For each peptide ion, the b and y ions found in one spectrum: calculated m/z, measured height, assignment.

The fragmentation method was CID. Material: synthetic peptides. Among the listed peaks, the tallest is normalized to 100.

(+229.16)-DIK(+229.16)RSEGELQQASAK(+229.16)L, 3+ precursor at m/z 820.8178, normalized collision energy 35
345.197   70 (b1)
408.273   10 (b3^2)
458.281   10 (b2)
486.324   20 (b4^2)
487.795   20 (y7^2)
489.360   30 (y2)
529.840   20 (b5^2)
544.337   30 (y8^2)
560.397   30 (y3)
594.361   80 (b6^2)
622.872   10 (b7^2)
637.369   10 (y10^2)
647.429   80 (y4)
687.393   100 (b8^2)
701.891   30 (y11^2)
718.466   100 (y5)
743.935   70 (b9^2)
745.407   40 (y12^2)
807.964   60 (b10^2)
846.525   40 (y6)
871.994   80 (b11^2)
907.512   60 (b12^2)
951.028   20 (b13^2)
971.640   20 (b4)
974.583   30 (y7)
986.547   20 (b14^2)
1002.086   10 (y14^2)
1058.672   70 (b5)
1087.667   70 (y8)
1165.176   20 (b15^2)
1187.715   10 (b6)
1273.731   40 (y10)
1486.863   40 (b9)

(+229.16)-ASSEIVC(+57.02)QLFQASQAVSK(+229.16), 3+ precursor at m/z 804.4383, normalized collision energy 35
376.276   44 (y1)
463.308   100 (y2)
562.376   67 (y3)
597.838   7 (y9^2)
604.314   4 (b4)
633.413   48 (y4)
717.398   19 (b5)
718.409   7 (y11^2)
761.472   15 (y5)
816.466   33 (b6)
848.504   26 (y6)
919.541   15 (y7)
976.497   44 (b7)
1047.600   7 (y8)
1104.556   11 (b8)
1194.668   4 (y9)
1217.640   11 (b9)
1364.708   11 (b10)
1492.767   4 (b11)
1563.804   4 (b12)

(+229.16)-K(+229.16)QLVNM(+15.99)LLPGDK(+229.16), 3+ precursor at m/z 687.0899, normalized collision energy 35
323.192   6 (y4^2)
376.276   14 (y1)
414.789   3 (b3^2)
464.323   6 (b4^2)
491.303   1 (y2)
521.345   8 (b5^2)
548.324   6 (y3)
594.862   23 (b6^2)
645.377   100 (y4)
651.404   40 (b7^2)
707.946   74 (b8^2)
758.461   10 (y5)
842.497   13 (b11^2)
871.545   4 (y6)
927.639   3 (b4)
1132.623   1 (y8)
1414.886   3 (b8)

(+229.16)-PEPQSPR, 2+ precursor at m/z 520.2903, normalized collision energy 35
175.119   11 (y1)
244.135   1 (y4^2)
272.172   8 (y2)
327.223   1 (b1)
357.182   1 (y6^2)
359.204   3 (y3)
456.266   90 (b2)
487.262   11 (y4)
553.318   2 (b3)
584.315   100 (y5)
681.377   20 (b4)
713.358   4 (y6)
768.409   32 (b5)
865.462   13 (b6)

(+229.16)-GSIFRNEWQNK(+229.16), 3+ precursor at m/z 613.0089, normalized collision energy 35
287.192   6 (b1)
374.224   9 (b2)
376.276   22 (y1)
395.742   19 (b5^2)
452.764   19 (b6^2)
487.308   19 (b3)
490.319   44 (y2)
517.285   97 (b7^2)
602.325   22 (y7^2)
618.377   19 (y3)
634.376   16 (b4)
674.354   9 (b9^2)
675.859   12 (y8^2)
731.375   9 (b10^2)
732.401   44 (y9^2)
775.917   9 (y10^2)
804.457   100 (y4)
933.499   6 (y5)
1033.563   3 (b7)
1047.542   9 (y6)

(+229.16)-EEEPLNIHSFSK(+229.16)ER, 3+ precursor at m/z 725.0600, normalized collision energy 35
331.213   10 (y3^2)
359.213   14 (b1)
448.264   4 (y5^2)
488.255   28 (b2)
491.780   10 (y6^2)
560.309   32 (y7^2)
596.314   36 (b8^2)
617.298   86 (b3)
639.830   28 (b9^2)
661.419   18 (y3)
673.873   20 (y9^2)
713.364   48 (b10^2)
714.351   14 (b4)
730.415   4 (y10^2)
748.451   14 (y4)
756.880   4 (b11^2)
778.941   100 (y11^2)
827.435   20 (b5)
843.462   34 (y12^2)
895.520   24 (y5)
907.984   40 (y13^2)
935.509   12 (b12^2)
941.478   54 (b6)
982.552   42 (y6)
1000.030   90 (b13^2)
1054.562   46 (b7)
1119.611   28 (y7)
1191.621   6 (b8)
1232.695   2 (y8)
1278.653   2 (b9)
1346.738   4 (y9)

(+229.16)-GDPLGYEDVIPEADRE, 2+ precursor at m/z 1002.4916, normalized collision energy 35
304.162   9 (y2)
402.219   77 (b2)
490.226   11 (y4)
499.271   3 (b3)
612.355   9 (b4)
669.377   6 (b5)
716.321   46 (y6)
801.886   6 (y14^2)
829.405   29 (y7)
832.440   9 (b6)
859.399   3 (y15^2)
928.473   80 (y8)
961.483   29 (b7)
1043.500   14 (y9)
1076.510   60 (b8)
1172.543   9 (y10)
1175.578   26 (b9)
1288.662   43 (b10)
1335.606   6 (y11)
1392.628   11 (y12)
1514.758   6 (b12)
1585.795   3 (b13)
1602.765   100 (y14)
1700.822   11 (b14)

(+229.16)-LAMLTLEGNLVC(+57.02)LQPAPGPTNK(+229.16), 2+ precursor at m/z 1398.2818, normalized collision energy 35
414.291   2 (b2)
490.319   4 (y2)
545.332   6 (b3)
658.416   8 (b4)
688.419   13 (y4)
745.441   6 (y5)
759.464   11 (b5)
842.493   100 (y6)
872.548   10 (b6)
913.530   7 (y7)
1001.590   27 (b7)
1010.583   88 (y8)
1019.054   1 (y17^2)
1058.612   8 (b8)
1126.120   2 (y19^2)
1138.642   6 (y9)
1172.655   17 (b9)
1191.640   2 (y20^2)
1227.158   2 (y21^2)
1251.726   10 (y10)
1285.739   30 (b10)
1384.807   12 (b11)
1411.756   8 (y11)
1510.825   10 (y12)
1544.838   9 (b12)
1623.909   5 (y13)
1657.922   17 (b13)
1737.952   3 (y14)
1785.980   54 (b14)
1794.973   12 (y15)
1924.016   5 (y16)
1954.070   19 (b16)

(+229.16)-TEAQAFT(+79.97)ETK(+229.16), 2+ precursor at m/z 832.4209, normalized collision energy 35
331.218   15 (b1)
376.276   89 (y1)
460.260   52 (b2)
467.728   7 (y5^2)
477.323   55 (y2)
503.246   11 (y6^2)
531.298   28 (b3)
606.366   100 (y3)
659.356   58 (b4)
667.316   2 (y9^2)
730.393   50 (b5)
787.380   47 (y4)
877.462   44 (b6)
934.448   19 (y5)
1005.486   25 (y6)
1058.476   5 (b7)
1133.544   5 (y7)
1187.518   13 (b8)
1204.581   23 (y8)
1288.566   22 (b9)
1333.624   5 (y9)

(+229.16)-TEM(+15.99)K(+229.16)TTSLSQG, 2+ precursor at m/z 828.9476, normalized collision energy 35
291.130   4 (y3)
331.218   7 (b1)
404.214   1 (y4)
460.260   31 (b2)
491.246   2 (y5)
533.304   11 (b5^2)
583.828   22 (b6^2)
592.294   3 (y6)
599.321   2 (y9^2)
607.296   4 (b3)
627.344   43 (b7^2)
663.842   3 (y10^2)
683.886   100 (b8^2)
693.341   6 (y7)
727.402   92 (b9^2)
791.432   97 (b10^2)
964.554   7 (b4)
1050.599   11 (y8)
1065.601   7 (b5)
1166.649   5 (b6)
1197.635   15 (y9)
1253.681   5 (b7)
1326.677   6 (y10)
1366.765   8 (b8)
1453.797   3 (b9)

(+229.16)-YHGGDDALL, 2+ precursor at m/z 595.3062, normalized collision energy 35
245.186   1 (y2)
380.185   1 (b5^2)
393.234   1 (b1)
399.193   3 (y8^2)
437.698   24 (b6^2)
473.217   100 (b7^2)
530.292   99 (b2)
759.362   2 (b5)
797.379   1 (y8)
874.389   3 (b6)
945.426   7 (b7)

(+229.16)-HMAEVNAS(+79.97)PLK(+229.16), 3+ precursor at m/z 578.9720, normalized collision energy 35
285.157   2 (b3^2)
293.710   46 (y3^2)
349.678   8 (b4^2)
367.229   7 (b1)
376.276   54 (y1)
377.209   18 (y4^2)
399.212   17 (b5^2)
412.728   19 (y5^2)
456.234   60 (b6^2)
469.749   30 (y6^2)
489.360   17 (y2)
491.753   78 (b7^2)
498.270   4 (b2)
519.283   14 (y7^2)
569.307   8 (b3)
586.413   100 (y3)
619.323   2 (y9^2)
623.778   2 (b9^2)
680.320   31 (b10^2)
684.843   3 (y10^2)
698.349   17 (b4)
753.411   28 (y4)
797.418   30 (b5)
824.448   10 (y5)
911.461   26 (b6)
938.491   4 (y6)
982.498   10 (b7)
1149.496   1 (b8)